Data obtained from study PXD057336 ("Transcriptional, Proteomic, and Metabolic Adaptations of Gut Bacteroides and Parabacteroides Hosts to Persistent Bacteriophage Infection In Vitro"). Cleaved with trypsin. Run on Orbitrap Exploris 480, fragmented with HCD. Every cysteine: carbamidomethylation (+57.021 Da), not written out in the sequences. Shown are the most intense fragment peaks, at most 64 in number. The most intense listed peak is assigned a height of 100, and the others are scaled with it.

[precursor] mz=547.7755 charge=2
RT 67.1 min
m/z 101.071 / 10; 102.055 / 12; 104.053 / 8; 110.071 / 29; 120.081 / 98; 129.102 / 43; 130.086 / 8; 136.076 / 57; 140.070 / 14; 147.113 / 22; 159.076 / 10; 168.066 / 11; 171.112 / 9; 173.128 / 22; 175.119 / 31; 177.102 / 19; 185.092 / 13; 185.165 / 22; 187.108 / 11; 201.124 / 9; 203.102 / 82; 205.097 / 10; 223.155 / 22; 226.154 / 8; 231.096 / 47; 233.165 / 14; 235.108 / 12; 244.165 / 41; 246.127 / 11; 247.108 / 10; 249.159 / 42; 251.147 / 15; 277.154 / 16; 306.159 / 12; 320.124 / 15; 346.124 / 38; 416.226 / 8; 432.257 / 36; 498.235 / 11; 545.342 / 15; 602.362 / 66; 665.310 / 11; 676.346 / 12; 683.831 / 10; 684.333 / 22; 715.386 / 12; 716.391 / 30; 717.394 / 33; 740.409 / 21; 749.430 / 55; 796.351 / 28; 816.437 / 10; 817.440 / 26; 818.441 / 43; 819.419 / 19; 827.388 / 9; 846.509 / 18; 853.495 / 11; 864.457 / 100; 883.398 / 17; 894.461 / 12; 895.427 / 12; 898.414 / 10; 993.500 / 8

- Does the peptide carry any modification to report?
  No, nothing to report.

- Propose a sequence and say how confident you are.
  1. TEDFGLGSIR (99%)

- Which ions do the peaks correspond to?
  102.055 imm. E; 120.081 imm. F; 175.119 y1+; 203.102 a2+; 231.096 b2+; 320.124 int(DFG); 346.124 b3+; 432.257 y4+; 545.342 y5+; 602.362 y6+; 749.430 y7+; 864.457 y8+; 993.500 y9+